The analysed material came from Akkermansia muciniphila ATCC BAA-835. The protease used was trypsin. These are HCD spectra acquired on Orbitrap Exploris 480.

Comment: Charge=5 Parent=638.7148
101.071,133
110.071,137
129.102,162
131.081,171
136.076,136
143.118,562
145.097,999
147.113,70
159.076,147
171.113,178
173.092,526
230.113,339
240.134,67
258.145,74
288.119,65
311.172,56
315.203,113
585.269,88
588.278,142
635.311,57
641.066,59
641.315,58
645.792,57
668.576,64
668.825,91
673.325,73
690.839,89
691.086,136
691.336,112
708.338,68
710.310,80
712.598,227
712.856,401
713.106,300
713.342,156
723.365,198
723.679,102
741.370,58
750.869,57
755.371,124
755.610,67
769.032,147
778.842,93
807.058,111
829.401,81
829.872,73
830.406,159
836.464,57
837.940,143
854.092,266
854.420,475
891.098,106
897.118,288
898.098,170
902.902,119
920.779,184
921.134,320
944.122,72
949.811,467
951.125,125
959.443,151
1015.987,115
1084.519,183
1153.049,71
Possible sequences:
- TAGLSAEAALHHLLFTHEDVGRYDTC[Propionamide]YK [70%]
- none of these [30%]
Neutral mass: 3188.538 Da
Peak identities:
110.071: immonium H
129.102: y1-H2O
136.076: immonium Y
145.097: a2
147.113: y1
173.092: b2
230.113: b3
240.134: GLS-H2O internal
258.145: GLS internal
288.119: SAE internal
585.269: y4
588.278: y9²⁺
635.311: parent-NH3⁵⁺
645.792: y10²⁺
710.310: y11²⁺
769.032: y18³⁺
778.842: y12²⁺
830.406: y20³⁺
854.092: y21³⁺
854.420: y21³⁺ iso1
902.902: y14²⁺
920.779: y23³⁺
959.443: y15²⁺
1015.987: y16²⁺
1084.519: y17²⁺
1153.049: y18²⁺